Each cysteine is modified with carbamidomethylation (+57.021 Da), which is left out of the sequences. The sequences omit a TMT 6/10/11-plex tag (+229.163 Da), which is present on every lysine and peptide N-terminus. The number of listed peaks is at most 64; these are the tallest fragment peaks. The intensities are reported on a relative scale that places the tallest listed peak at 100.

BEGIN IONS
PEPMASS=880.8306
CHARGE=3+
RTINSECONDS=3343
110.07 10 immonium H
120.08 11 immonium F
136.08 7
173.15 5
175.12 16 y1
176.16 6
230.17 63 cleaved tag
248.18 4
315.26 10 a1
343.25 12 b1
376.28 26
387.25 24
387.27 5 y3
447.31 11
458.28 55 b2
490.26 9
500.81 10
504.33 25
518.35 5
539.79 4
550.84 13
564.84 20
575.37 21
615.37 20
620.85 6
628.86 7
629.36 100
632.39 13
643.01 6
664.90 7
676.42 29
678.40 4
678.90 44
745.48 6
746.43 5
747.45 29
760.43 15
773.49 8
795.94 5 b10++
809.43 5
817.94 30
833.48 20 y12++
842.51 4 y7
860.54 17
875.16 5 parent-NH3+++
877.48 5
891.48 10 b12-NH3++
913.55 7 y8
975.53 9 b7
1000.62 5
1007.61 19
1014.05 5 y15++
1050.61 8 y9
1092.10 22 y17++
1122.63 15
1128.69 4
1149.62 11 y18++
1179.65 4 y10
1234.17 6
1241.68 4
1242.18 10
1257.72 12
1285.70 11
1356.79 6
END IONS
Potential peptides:
1. IN[+0.9840]GVFVDKEEHAQVVELVR | 98%
Formula: C113[13C]8H196N28[15N]2O35
Mass error: +0.4 ppm
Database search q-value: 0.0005
Source protein: Na(+)/H(+) exchange regulatory cofactor NHE-RF3 (Pdzk1, Q9JIL4)
Protein positions: 58-76
Protein's organism: Mus musculus
Precursor neutral mass: 2639.470 Da
Order taken from the database: G3-V4, F5-D7, K8-E9, Q13-E16, L17-V18
Likely also present: AKDINQEVYNFLATAGAK, 3+, precursor 880.84. Ions: y1 376.28, y2 447.31, y3 504.33, y4 575.37, y5 676.42, y6 747.45, b3 773.49, y7 860.54, b5 1000.62, y8 1007.61, b7 1257.72, b8 1356.79

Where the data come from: The sample material stems from Mus musculus. Sample details: strain: C57BL/6N; sex: male and female mixed in TMT set. The peptides result from digestion with trypsin. Instrument and fragmentation method: Orbitrap Exploris 240, HCD.